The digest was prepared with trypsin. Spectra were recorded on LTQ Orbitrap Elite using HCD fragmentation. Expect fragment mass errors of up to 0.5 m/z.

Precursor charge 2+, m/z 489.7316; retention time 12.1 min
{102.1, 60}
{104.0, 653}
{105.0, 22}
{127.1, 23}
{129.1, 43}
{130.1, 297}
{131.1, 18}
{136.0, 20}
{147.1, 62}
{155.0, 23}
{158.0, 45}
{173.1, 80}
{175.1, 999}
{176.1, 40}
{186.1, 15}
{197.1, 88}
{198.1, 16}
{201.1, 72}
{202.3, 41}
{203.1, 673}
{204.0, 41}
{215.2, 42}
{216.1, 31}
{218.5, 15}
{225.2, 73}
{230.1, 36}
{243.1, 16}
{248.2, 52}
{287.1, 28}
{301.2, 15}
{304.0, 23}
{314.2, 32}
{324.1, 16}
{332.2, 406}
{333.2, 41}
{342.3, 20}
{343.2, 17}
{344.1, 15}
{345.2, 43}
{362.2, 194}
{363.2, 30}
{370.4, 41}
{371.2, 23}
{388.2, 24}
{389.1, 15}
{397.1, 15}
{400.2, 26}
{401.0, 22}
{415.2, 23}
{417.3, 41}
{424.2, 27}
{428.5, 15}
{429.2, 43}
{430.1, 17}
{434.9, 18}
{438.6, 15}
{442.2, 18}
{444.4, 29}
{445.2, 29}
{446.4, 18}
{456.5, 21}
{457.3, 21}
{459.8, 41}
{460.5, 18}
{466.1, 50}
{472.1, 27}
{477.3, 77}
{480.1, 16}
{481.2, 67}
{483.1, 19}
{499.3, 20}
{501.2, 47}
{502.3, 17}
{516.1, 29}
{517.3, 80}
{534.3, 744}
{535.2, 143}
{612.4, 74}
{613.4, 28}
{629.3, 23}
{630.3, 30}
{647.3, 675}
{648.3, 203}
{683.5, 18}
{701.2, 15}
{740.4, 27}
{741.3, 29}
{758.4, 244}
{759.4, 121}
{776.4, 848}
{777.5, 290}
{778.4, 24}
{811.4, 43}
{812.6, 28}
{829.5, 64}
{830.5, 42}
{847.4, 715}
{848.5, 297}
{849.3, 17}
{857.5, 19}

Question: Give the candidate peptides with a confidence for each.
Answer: MAELGDNTK
Certainty: secure

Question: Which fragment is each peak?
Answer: y1-H2O = 129.1, y1-NH3 = 130.1, y1 = 147.1, a2 = 175.1, b2 = 203.1, y2 = 248.2, b3-H2O = 314.2, b3 = 332.2, y3-NH3 = 345.2, y3 = 362.2, y3+i = 363.2, a4 = 417.3, b4 = 445.2, y4 = 477.3, y5-NH3 = 517.3, y5 = 534.3, y5+i = 535.2, y6-H2O = 629.3, y6-NH3 = 630.3, y6 = 647.3, y6+i = 648.3, y7-H2O = 758.4, y7 = 776.4, y7+i = 777.5, y8-H2O = 829.5, y8 = 847.4, y8+i = 848.5

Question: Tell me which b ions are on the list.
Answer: b2, b3 and b4.

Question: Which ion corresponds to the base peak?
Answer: That peak, m/z 175.1, is a2: the first 2 residues (MA), charge 1+, minus CO.